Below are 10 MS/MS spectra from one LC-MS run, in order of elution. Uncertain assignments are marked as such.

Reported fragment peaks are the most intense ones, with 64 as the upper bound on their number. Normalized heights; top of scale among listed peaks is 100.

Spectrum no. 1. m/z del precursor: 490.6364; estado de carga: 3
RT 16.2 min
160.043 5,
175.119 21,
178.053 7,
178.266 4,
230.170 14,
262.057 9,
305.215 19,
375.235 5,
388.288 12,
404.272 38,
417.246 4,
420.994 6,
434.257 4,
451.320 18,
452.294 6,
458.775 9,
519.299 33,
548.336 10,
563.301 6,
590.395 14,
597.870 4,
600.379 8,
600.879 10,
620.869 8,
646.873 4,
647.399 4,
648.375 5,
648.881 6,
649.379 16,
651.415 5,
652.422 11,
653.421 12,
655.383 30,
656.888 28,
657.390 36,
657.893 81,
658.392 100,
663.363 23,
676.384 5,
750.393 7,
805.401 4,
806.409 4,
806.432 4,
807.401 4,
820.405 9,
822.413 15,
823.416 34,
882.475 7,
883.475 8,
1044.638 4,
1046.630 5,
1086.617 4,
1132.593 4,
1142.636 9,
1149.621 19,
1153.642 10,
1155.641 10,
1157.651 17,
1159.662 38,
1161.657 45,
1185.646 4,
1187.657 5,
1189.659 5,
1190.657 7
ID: DK[TMTpro]DSIRK[TMTpro]
Chance of being right: 45%
Peak identities:
160.043 5 (?),
175.119 21 (?),
178.053 7 (?),
178.266 4 (?),
230.170 14 (?),
262.057 9 (?),
305.215 19 (intact tag),
375.235 5 (?),
388.288 12 (?),
404.272 38 (y4++),
417.246 4 (?),
420.994 6 (?),
434.257 4 (?),
451.320 18 (y1),
452.294 6 (y6+++),
458.775 9 (?),
519.299 33 (?),
548.336 10 (b2),
563.301 6 (?),
590.395 14 (y2-NH3),
597.870 4 (?),
600.379 8 (?),
600.879 10 (?),
620.869 8 (?),
646.873 4 (?),
647.399 4 (?),
648.375 5 (?),
648.881 6 (?),
649.379 16 (?),
651.415 5 (?),
652.422 11 (?),
653.421 12 (?),
655.383 30 (?),
656.888 28 (?),
657.390 36 (?),
657.893 81 (?),
658.392 100 (?),
663.363 23 (b3),
676.384 5 (?),
750.393 7 (b4),
805.401 4 (?),
806.409 4 (?),
806.432 4 (?),
807.401 4 (?),
820.405 9 (?),
822.413 15 (?),
823.416 34 (?),
882.475 7 (?),
883.475 8 (?),
1044.638 4 (?),
1046.630 5 (?),
1086.617 4 (?),
1132.593 4 (?),
1142.636 9 (?),
1149.621 19 (?),
1153.642 10 (?),
1155.641 10 (?),
1157.651 17 (?),
1159.662 38 (?),
1161.657 45 (?),
1185.646 4 (?),
1187.657 5 (?),
1189.659 5 (?),
1190.657 7 (?)

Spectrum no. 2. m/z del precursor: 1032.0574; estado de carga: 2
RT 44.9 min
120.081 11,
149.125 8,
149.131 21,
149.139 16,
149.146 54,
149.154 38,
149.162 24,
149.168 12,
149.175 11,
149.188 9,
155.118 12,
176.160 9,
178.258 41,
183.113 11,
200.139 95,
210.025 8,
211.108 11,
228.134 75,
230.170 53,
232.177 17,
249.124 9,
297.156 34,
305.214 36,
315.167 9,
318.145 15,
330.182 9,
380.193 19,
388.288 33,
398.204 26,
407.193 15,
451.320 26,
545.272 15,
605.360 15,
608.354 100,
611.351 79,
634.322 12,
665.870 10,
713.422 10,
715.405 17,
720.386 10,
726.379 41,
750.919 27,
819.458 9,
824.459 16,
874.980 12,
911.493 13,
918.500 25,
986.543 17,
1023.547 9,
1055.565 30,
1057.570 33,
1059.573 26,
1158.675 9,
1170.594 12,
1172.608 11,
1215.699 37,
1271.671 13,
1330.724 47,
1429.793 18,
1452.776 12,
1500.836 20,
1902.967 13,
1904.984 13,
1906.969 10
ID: NLSTFAVDGK[TMTpro]DC[Carbamidomethyl]K[TMTpro]
Chance of being right: 99%
PTMs: a TMTpro tag on K10, carbamidomethylation on C12 and a TMTpro tag on K13 | Explained intensity: 52%
Peak identities:
120.081 11 (imm F),
149.125 8 (?),
149.131 21 (?),
149.139 16 (?),
149.146 54 (?),
149.154 38 (?),
149.162 24 (?),
149.168 12 (?),
149.175 11 (?),
149.188 9 (?),
155.118 12 (?),
176.160 9 (?),
178.258 41 (?),
183.113 11 (?),
200.139 95 (a2),
210.025 8 (?),
211.108 11 (b2-NH3),
228.134 75 (b2),
230.170 53 (?),
232.177 17 (?),
249.124 9 (int(TF)),
297.156 34 (b3-H2O),
305.214 36 (intact tag),
315.167 9 (b3),
318.145 15 (?),
330.182 9 (?),
380.193 19 (?),
388.288 33 (?),
398.204 26 (b4-H2O),
407.193 15 (int(STFA)),
451.320 26 (y1),
545.272 15 (b5-H2O),
605.360 15 (int(DGK[TMTpro])),
608.354 100 (?),
611.351 79 (y2),
634.322 12 (b6),
665.870 10 (y6++),
713.422 10 (?),
715.405 17 (y7++),
720.386 10 (int(DGK[TMTpro]D)),
726.379 41 (y3),
750.919 27 (y8++),
819.458 9 (?),
824.459 16 (y9++),
874.980 12 (y10++),
911.493 13 (?),
918.500 25 (y11++),
986.543 17 (?),
1023.547 9 (precursor-NH3++),
1055.565 30 (?),
1057.570 33 (?),
1059.573 26 (?),
1158.675 9 (y4),
1170.594 12 (?),
1172.608 11 (?),
1215.699 37 (y5),
1271.671 13 (?),
1330.724 47 (y6),
1429.793 18 (y7),
1452.776 12 (b11),
1500.836 20 (y8),
1902.967 13 (?),
1904.984 13 (?),
1906.969 10 (?)

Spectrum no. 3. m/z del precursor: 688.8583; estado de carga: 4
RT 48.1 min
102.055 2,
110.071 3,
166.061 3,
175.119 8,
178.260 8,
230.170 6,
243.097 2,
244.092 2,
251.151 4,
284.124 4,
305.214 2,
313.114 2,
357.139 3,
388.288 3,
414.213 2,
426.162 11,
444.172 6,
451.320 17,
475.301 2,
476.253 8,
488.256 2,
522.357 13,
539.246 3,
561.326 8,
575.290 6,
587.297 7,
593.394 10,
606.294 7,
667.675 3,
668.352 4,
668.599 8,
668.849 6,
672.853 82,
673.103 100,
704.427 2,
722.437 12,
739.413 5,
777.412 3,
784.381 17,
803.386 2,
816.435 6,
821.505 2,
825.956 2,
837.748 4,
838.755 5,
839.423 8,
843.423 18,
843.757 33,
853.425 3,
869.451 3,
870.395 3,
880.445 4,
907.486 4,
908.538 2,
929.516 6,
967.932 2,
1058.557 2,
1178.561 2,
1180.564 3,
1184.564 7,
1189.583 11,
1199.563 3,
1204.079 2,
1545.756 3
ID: [TMTpro]-K[TMTpro]M[Oxidation]EGDLNEMEIQLSQANR and a sodium ion in place of a proton (+21.982 Da), position not fixed by the fragments
Chance of being right: 35%
Lower-ranked matches: [TMTpro]-K[TMTpro]MEGDLNEM[Oxidation]EIQLSQANR with a sodium ion in place of a proton (+21.982 Da); the site is not settled, 5%
Peak identities for the leading candidate:
102.055 2 (imm E),
110.071 3 (?),
166.061 3 (?),
175.119 8 (y1),
178.260 8 (?),
230.170 6 (?),
243.097 2 (?),
244.092 2 (?),
251.151 4 (?),
284.124 4 (?),
305.214 2 (intact tag),
313.114 2 (?),
357.139 3 (?),
388.288 3 (?),
414.213 2 (?),
426.162 11 (?),
444.172 6 (?),
451.320 17 (?),
475.301 2 (?),
476.253 8 (?),
488.256 2 (y4),
522.357 13 (?),
539.246 3 (?),
561.326 8 (?),
575.290 6 (y5),
587.297 7 (?),
593.394 10 (?),
606.294 7 (?),
667.675 3 (?),
668.352 4 (?),
668.599 8 (?),
668.849 6 (?),
672.853 82 (precursor-CH4SO++++),
673.103 100 (precursor-CH4SO++++ isotope),
704.427 2 (?),
722.437 12 (?),
739.413 5 (?),
777.412 3 (?),
784.381 17 (y13++),
803.386 2 (?),
816.435 6 (y7),
821.505 2 (?),
825.956 2 (?),
837.748 4 (?),
838.755 5 (?),
839.423 8 (?),
843.423 18 (?),
843.757 33 (?),
853.425 3 (?),
869.451 3 (?),
870.395 3 (y15++),
880.445 4 (?),
907.486 4 (?),
908.538 2 (?),
929.516 6 (y8),
967.932 2 (?),
1058.557 2 (y9),
1178.561 2 (?),
1180.564 3 (?),
1184.564 7 (?),
1189.583 11 (?),
1199.563 3 (?),
1204.079 2 (?),
1545.756 3 (?)

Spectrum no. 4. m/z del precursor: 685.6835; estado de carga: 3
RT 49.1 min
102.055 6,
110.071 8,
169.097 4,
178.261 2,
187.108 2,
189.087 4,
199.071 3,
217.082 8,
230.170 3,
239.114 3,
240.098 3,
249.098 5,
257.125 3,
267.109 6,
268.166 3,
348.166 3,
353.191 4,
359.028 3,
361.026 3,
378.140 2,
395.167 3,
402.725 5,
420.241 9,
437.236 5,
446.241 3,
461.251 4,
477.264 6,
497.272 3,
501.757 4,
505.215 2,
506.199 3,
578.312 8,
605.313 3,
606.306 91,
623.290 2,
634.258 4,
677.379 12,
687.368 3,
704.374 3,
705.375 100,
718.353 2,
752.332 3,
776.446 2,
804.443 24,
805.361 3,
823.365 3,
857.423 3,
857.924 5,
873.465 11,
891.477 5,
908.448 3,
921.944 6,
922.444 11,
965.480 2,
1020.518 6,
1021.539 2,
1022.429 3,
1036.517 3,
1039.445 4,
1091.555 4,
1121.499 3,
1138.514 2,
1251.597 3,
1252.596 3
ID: [TMTpro]-DGEVVSEATQQQHE[Dehydrated]VL
Chance of being right: 55%
Peak identities:
102.055 6 (imm E),
110.071 8 (imm H),
169.097 4 (int(VS-H2O)),
178.261 2 (?),
187.108 2 (int(VS)),
189.087 4 (int(SE-CO)),
199.071 3 (int(SE-H2O)),
217.082 8 (int(SE)),
230.170 3 (?),
239.114 3 (?),
240.098 3 (?),
249.098 5 (int(HE[Dehydrated])),
257.125 3 (int(QQ)),
267.109 6 (?),
268.166 3 (?),
348.166 3 (int(HE[Dehydrated]V)),
353.191 4 (?),
359.028 3 (?),
361.026 3 (?),
378.140 2 (?),
395.167 3 (?),
402.725 5 (?),
420.241 9 (b1),
437.236 5 (?),
446.241 3 (?),
461.251 4 (y4-H2O),
477.264 6 (b2),
497.272 3 (?),
501.757 4 (?),
505.215 2 (int(QQHE[Dehydrated])),
506.199 3 (?),
578.312 8 (a3),
605.313 3 (?),
606.306 91 (b3),
623.290 2 (?),
634.258 4 (?),
677.379 12 (a4),
687.368 3 (b4-H2O),
704.374 3 (?),
705.375 100 (b4),
718.353 2 (y6-NH3),
752.332 3 (?),
776.446 2 (a5),
804.443 24 (b5),
805.361 3 (?),
823.365 3 (?),
857.423 3 (b13++),
857.924 5 (b13++ isotope),
873.465 11 (b6-H2O),
891.477 5 (b6),
908.448 3 (?),
921.944 6 (?),
922.444 11 (?),
965.480 2 (?),
1020.518 6 (b7),
1021.539 2 (?),
1022.429 3 (?),
1036.517 3 (?),
1039.445 4 (?),
1091.555 4 (b8),
1121.499 3 (?),
1138.514 2 (?),
1251.597 3 (y11),
1252.596 3 (y11 isotope)

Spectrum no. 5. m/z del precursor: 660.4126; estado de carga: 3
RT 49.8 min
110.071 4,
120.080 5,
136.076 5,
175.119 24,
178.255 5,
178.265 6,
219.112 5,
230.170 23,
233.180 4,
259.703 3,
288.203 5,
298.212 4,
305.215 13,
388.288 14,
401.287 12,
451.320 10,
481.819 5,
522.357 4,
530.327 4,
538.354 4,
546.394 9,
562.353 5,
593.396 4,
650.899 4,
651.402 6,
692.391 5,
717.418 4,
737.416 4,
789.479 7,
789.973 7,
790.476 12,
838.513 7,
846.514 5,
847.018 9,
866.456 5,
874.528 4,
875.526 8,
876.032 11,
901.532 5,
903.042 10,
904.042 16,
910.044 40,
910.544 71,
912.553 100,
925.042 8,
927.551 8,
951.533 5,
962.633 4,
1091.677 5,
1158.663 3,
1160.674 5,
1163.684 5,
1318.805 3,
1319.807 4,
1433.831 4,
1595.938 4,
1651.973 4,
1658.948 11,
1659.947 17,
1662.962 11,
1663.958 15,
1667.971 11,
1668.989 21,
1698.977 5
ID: K[TMTpro]LDQVEK[TMTpro]ELLR
Chance of being right: 95%
PTMs: a TMTpro tag on K1 and a TMTpro tag on K7 | Explained intensity: 22%
Peak identities:
110.071 4 (?),
120.080 5 (?),
136.076 5 (?),
175.119 24 (y1),
178.255 5 (?),
178.265 6 (?),
219.112 5 (?),
230.170 23 (?),
233.180 4 (?),
259.703 3 (?),
288.203 5 (y2),
298.212 4 (?),
305.215 13 (intact tag),
388.288 14 (?),
401.287 12 (y3),
451.320 10 (?),
481.819 5 (y5++),
522.357 4 (?),
530.327 4 (y4),
538.354 4 (?),
546.394 9 (b2),
562.353 5 (?),
593.396 4 (?),
650.899 4 (y8-H2O++),
651.402 6 (y8-H2O++ isotope),
692.391 5 (?),
717.418 4 (y9++),
737.416 4 (?),
789.479 7 (b4),
789.973 7 (b8++),
790.476 12 (b8++ isotope),
838.513 7 (?),
846.514 5 (b9++),
847.018 9 (b9++ isotope),
866.456 5 (?),
874.528 4 (?),
875.526 8 (?),
876.032 11 (?),
901.532 5 (?),
903.042 10 (?),
904.042 16 (?),
910.044 40 (?),
910.544 71 (?),
912.553 100 (?),
925.042 8 (?),
927.551 8 (?),
951.533 5 (?),
962.633 4 (y5),
1091.677 5 (y6),
1158.663 3 (?),
1160.674 5 (?),
1163.684 5 (?),
1318.805 3 (y8),
1319.807 4 (y8 isotope),
1433.831 4 (y9),
1595.938 4 (?),
1651.973 4 (?),
1658.948 11 (?),
1659.947 17 (?),
1662.962 11 (?),
1663.958 15 (?),
1667.971 11 (?),
1668.989 21 (?),
1698.977 5 (?)

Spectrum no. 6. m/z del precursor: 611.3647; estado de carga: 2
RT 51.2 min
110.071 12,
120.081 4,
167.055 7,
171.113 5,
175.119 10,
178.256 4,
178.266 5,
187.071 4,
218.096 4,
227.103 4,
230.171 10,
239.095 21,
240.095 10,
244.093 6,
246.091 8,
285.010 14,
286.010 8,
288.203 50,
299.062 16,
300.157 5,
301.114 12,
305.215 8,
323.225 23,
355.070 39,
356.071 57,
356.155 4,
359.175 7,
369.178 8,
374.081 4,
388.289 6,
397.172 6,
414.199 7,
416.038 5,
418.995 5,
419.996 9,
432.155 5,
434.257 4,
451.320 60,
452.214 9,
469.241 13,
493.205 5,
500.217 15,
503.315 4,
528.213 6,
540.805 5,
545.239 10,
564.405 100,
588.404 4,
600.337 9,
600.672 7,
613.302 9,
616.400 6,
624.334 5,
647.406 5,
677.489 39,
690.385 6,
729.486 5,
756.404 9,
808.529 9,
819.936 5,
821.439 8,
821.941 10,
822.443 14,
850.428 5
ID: LGENMILK[TMTpro]
Chance of being right: 99%
PTMs: a TMTpro tag on K8 | Explained intensity: 35%
Peak identities:
110.071 12 (?),
120.081 4 (?),
167.055 7 (?),
171.113 5 (b2),
175.119 10 (?),
178.256 4 (?),
178.266 5 (?),
187.071 4 (?),
218.096 4 (?),
227.103 4 (?),
230.171 10 (?),
239.095 21 (?),
240.095 10 (?),
244.093 6 (?),
246.091 8 (?),
285.010 14 (?),
286.010 8 (?),
288.203 50 (?),
299.062 16 (?),
300.157 5 (b3),
301.114 12 (int(GEN)),
305.215 8 (intact tag),
323.225 23 (?),
355.070 39 (?),
356.071 57 (?),
356.155 4 (?),
359.175 7 (int(NMI)),
369.178 8 (?),
374.081 4 (?),
388.289 6 (?),
397.172 6 (b4-NH3),
414.199 7 (b4),
416.038 5 (?),
418.995 5 (?),
419.996 9 (?),
432.155 5 (int(GENM)),
434.257 4 (?),
451.320 60 (y1),
452.214 9 (?),
469.241 13 (?),
493.205 5 (?),
500.217 15 (?),
503.315 4 (?),
528.213 6 (b5-NH3),
540.805 5 (?),
545.239 10 (b5),
564.405 100 (y2),
588.404 4 (?),
600.337 9 (?),
600.672 7 (?),
613.302 9 (?),
616.400 6 (?),
624.334 5 (?),
647.406 5 (?),
677.489 39 (y3),
690.385 6 (?),
729.486 5 (?),
756.404 9 (?),
808.529 9 (y4),
819.936 5 (?),
821.439 8 (?),
821.941 10 (?),
822.443 14 (?),
850.428 5 (?)

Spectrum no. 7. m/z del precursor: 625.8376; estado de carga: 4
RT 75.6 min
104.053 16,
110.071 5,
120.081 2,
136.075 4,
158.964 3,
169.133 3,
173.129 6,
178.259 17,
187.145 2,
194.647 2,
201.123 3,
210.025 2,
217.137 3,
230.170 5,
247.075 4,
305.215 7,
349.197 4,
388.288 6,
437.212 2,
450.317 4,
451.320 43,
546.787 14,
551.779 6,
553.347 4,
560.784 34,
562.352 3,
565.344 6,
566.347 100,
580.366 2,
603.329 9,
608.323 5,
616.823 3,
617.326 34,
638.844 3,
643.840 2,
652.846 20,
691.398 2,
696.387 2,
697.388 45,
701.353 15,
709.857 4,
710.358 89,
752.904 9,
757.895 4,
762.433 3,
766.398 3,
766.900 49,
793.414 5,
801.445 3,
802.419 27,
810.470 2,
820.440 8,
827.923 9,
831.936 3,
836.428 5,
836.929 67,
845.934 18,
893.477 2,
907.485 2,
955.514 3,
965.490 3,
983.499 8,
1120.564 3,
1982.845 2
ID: EK[TMTpro]EEYHLADLASLMDK[TMTpro]
Chance of being right: 99%
PTMs: a TMTpro tag on K2 and a TMTpro tag on K16 | Explained intensity: 82%
Peak identities:
104.053 16 (imm M),
110.071 5 (imm H),
120.081 2 (?),
136.075 4 (imm Y),
158.964 3 (?),
169.133 3 (?),
173.129 6 (int(SL-CO)),
178.259 17 (?),
187.145 2 (?),
194.647 2 (?),
201.123 3 (int(SL)),
210.025 2 (?),
217.137 3 (?),
230.170 5 (?),
247.075 4 (int(MD)),
305.215 7 (intact tag),
349.197 4 (y3++),
388.288 6 (?),
437.212 2 (int(HLAD)),
450.317 4 (?),
451.320 43 (y1),
546.787 14 (?),
551.779 6 (b6-H2O++),
553.347 4 (?),
560.784 34 (b6++),
562.352 3 (b2),
565.344 6 (?),
566.347 100 (y2),
580.366 2 (?),
603.329 9 (?),
608.323 5 (b7-H2O++),
616.823 3 (?),
617.326 34 (b7++),
638.844 3 (?),
643.840 2 (b8-H2O++),
652.846 20 (b8++),
691.398 2 (b3),
696.387 2 (?),
697.388 45 (y3),
701.353 15 (b9-H2O++),
709.857 4 (?),
710.358 89 (b9++),
752.904 9 (?),
757.895 4 (b10-H2O++),
762.433 3 (?),
766.398 3 (?),
766.900 49 (b10++),
793.414 5 (b11-H2O++),
801.445 3 (?),
802.419 27 (b11++),
810.470 2 (y4),
820.440 8 (b4),
827.923 9 (?),
831.936 3 (?),
836.428 5 (?),
836.929 67 (b12-H2O++),
845.934 18 (b12++),
893.477 2 (b13-H2O++),
907.485 2 (?),
955.514 3 (?),
965.490 3 (b5-H2O),
983.499 8 (b5),
1120.564 3 (b6),
1982.845 2 (?)

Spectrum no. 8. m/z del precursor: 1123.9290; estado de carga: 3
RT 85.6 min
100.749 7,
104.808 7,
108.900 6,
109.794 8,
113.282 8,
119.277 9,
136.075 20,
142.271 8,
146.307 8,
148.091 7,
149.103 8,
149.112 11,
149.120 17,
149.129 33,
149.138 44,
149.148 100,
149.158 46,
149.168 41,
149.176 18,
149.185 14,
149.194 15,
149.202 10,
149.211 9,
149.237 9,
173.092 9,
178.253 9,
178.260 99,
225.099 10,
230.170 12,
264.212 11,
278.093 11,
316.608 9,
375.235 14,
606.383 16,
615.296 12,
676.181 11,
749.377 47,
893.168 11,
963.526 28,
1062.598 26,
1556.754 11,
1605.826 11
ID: [TMTpro]-TLSLDEVYLIDSGAQYK[TMTpro]DGTTDVTR picked at isotope +1
Chance of being right: 55%
Peak identities:
100.749 7 (?),
104.808 7 (?),
108.900 6 (?),
109.794 8 (?),
113.282 8 (?),
119.277 9 (?),
136.075 20 (imm Y),
142.271 8 (?),
146.307 8 (?),
148.091 7 (?),
149.103 8 (?),
149.112 11 (?),
149.120 17 (?),
149.129 33 (?),
149.138 44 (?),
149.148 100 (?),
149.158 46 (?),
149.168 41 (?),
149.176 18 (?),
149.185 14 (?),
149.194 15 (?),
149.202 10 (?),
149.211 9 (?),
149.237 9 (?),
173.092 9 (?),
178.253 9 (?),
178.260 99 (?),
225.099 10 (?),
230.170 12 (?),
264.212 11 (?),
278.093 11 (?),
316.608 9 (?),
375.235 14 (y3),
606.383 16 (b3),
615.296 12 (?),
676.181 11 (?),
749.377 47 (y7),
893.168 11 (?),
963.526 28 (b6),
1062.598 26 (b7),
1556.754 11 (?),
1605.826 11 (?)

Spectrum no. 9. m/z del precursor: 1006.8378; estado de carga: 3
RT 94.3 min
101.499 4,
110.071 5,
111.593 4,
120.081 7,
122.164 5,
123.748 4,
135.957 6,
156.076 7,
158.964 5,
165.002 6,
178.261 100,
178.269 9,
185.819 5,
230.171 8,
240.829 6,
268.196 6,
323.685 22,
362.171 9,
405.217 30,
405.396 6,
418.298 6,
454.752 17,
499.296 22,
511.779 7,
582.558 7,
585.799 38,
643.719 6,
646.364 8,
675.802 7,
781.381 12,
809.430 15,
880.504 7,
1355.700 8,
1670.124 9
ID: [TMTpro]-GHFYVFDVLDQDGNIVNPSEIQAH
Chance of being right: 90%
PTMs: a TMTpro tag on the N-terminus | Explained intensity: 45%
Peak identities:
101.499 4 (?),
110.071 5 (imm H),
111.593 4 (?),
120.081 7 (imm F),
122.164 5 (?),
123.748 4 (?),
135.957 6 (?),
156.076 7 (y1),
158.964 5 (?),
165.002 6 (?),
178.261 100 (?),
178.269 9 (?),
185.819 5 (?),
230.171 8 (?),
240.829 6 (?),
268.196 6 (?),
323.685 22 (b3++),
362.171 9 (int(VFD)),
405.217 30 (b4++),
405.396 6 (?),
418.298 6 (?),
454.752 17 (b5++),
499.296 22 (b2),
511.779 7 (?),
582.558 7 (?),
585.799 38 (b7++),
643.719 6 (?),
646.364 8 (b3),
675.802 7 (?),
781.381 12 (y7),
809.430 15 (b4),
880.504 7 (?),
1355.700 8 (?),
1670.124 9 (?)

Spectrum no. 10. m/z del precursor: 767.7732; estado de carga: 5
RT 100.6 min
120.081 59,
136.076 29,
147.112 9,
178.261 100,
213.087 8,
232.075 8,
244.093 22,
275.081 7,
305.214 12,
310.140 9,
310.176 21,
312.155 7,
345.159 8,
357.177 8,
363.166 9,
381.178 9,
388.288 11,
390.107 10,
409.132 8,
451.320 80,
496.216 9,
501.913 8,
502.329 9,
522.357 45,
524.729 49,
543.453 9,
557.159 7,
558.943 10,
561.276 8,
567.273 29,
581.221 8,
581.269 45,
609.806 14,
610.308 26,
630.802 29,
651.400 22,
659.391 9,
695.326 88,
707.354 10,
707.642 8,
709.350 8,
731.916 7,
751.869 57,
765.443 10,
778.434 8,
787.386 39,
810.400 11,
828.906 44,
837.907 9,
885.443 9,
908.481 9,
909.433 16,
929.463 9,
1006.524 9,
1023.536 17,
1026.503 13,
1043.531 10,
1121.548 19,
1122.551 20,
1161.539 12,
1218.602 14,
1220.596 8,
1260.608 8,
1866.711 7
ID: [TMTpro]-C[Carbamidomethyl]HQ[Ammonia-loss]YDGLVELATIC[Carbamidomethyl]ALC[Carbamidomethyl]NDSALDYNEAK[TMTpro]
Chance of being right: 70%
Peak identities:
120.081 59 (?),
136.076 29 (imm Y),
147.112 9 (?),
178.261 100 (?),
213.087 8 (?),
232.075 8 (int(C[Carbamidomethyl]A)),
244.093 22 (int(NE)),
275.081 7 (int(C[Carbamidomethyl]N)),
305.214 12 (intact tag),
310.140 9 (?),
310.176 21 (?),
312.155 7 (?),
345.159 8 (int(IC[Carbamidomethyl]A)),
357.177 8 (b3++),
363.166 9 (?),
381.178 9 (?),
388.288 11 (?),
390.107 10 (int(C[Carbamidomethyl]ND)),
409.132 8 (?),
451.320 80 (y1),
496.216 9 (b5++),
501.913 8 (?),
502.329 9 (?),
522.357 45 (y2),
524.729 49 (b6++),
543.453 9 (?),
557.159 7 (?),
558.943 10 (?),
561.276 8 (?),
567.273 29 (?),
581.221 8 (?),
581.269 45 (b7++),
609.806 14 (?),
610.308 26 (?),
630.802 29 (b8++),
651.400 22 (y3),
659.391 9 (?),
695.326 88 (b9++),
707.354 10 (?),
707.642 8 (?),
709.350 8 (?),
731.916 7 (?),
751.869 57 (b10++),
765.443 10 (y4),
778.434 8 (?),
787.386 39 (b11++),
810.400 11 (?),
828.906 44 (b12-H2O++),
837.907 9 (b12++),
885.443 9 (b13-H2O++),
908.481 9 (?),
909.433 16 (?),
929.463 9 (?),
1006.524 9 (?),
1023.536 17 (?),
1026.503 13 (y6-NH3),
1043.531 10 (y6),
1121.548 19 (?),
1122.551 20 (?),
1161.539 12 (b7),
1218.602 14 (?),
1220.596 8 (?),
1260.608 8 (b8),
1866.711 7 (?)

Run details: organism=Mus musculus. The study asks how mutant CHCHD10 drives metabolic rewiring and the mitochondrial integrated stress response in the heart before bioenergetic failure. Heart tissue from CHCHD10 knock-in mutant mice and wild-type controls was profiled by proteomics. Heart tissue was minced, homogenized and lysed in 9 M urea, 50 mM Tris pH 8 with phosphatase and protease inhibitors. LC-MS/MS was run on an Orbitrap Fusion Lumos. The sample: material: heart. Digestion enzyme: trypsin. Instrument: Orbitrap Fusion Lumos (fragmentation by HCD).